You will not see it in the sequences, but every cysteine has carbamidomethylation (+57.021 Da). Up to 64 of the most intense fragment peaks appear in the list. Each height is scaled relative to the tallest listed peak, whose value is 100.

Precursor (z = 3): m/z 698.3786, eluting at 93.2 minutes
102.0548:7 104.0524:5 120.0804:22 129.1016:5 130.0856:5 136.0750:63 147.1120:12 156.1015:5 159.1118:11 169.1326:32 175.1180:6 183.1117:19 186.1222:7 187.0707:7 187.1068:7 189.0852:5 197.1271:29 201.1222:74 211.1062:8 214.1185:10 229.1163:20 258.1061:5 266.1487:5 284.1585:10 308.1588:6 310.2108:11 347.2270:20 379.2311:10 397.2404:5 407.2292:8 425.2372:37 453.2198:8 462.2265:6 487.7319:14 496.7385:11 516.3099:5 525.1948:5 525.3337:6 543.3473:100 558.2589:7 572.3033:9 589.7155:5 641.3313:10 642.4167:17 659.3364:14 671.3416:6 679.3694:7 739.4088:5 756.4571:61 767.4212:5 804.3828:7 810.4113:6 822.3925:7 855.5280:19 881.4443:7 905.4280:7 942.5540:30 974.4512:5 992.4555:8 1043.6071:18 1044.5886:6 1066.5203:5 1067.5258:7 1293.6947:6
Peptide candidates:
* EVPVLDFSYTSVNVPVSLK 99%
Molecular formula: C97H153N21O30
Calculated monoisotopic mass: 2092.1092 Da
Share of listed intensity explained: 76%
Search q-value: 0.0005
Precursor neutral mass: 2092.114 Da
Order taken from the database: E1-V2, P3-V4, L5-F7, S8-Y9, P15-V16, S17-L18
Ions assigned:
102.0548 7 a1
104.0524 5 ?
120.0804 22 immonium F
129.1016 5 y1-H2O
130.0856 5 y1-NH3
136.0750 63 immonium Y
147.1120 12 y1
156.1015 5 ?
159.1118 11 int. SV-CO
169.1326 32 int. VP-CO
175.1180 6 ?
183.1117 19 ?
186.1222 7 int. VN-CO
187.0707 7 ?
187.1068 7 int. SV
189.0852 5 int. TS
197.1271 29 int. VP
201.1222 74 a2
211.1062 8 b2-H2O
214.1185 10 int. VN
229.1163 20 b2
258.1061 5 ?
266.1487 5 int. PVS-H2O
284.1585 10 int. PVS
308.1588 6 b3-H2O
310.2108 11 int. PVL
347.2270 20 y3
379.2311 10 ?
397.2404 5 a4
407.2292 8 b4-H2O
425.2372 37 b4
453.2198 8 ?
462.2265 6 ?
487.7319 14 ?
496.7385 11 ?
516.3099 5 ?
525.1948 5 ?
525.3337 6 y5-H2O
543.3473 100 y5
558.2589 7 ?
572.3033 9 int. PVLDF
589.7155 5 ?
641.3313 10 ?
642.4167 17 y6
659.3364 14 int. PVLDFS
671.3416 6 ?
679.3694 7 ?
739.4088 5 ?
756.4571 61 y7
767.4212 5 ?
804.3828 7 ?
810.4113 6 ?
822.3925 7 ?
855.5280 19 y8
881.4443 7 ?
905.4280 7 ?
942.5540 30 y9
974.4512 5 ?
992.4555 8 ?
1043.6071 18 y10
1044.5886 6 ?
1066.5203 5 ?
1067.5258 7 ?
1293.6947 6 y12

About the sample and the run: The sample material stems from Marchantia polymorpha. Recorded for this sample: run type: fraction series; material: thallus with rhizoids; pooled conditions: Tak-1, Tak-2, Mpfer-1, Mpmri-1; extract: strong cation exchange fractionation; fraction: SCX fraction 5. Proteolysis was carried out with trypsin. Fragmentation by HCD; spectra measured on Q Exactive Plus.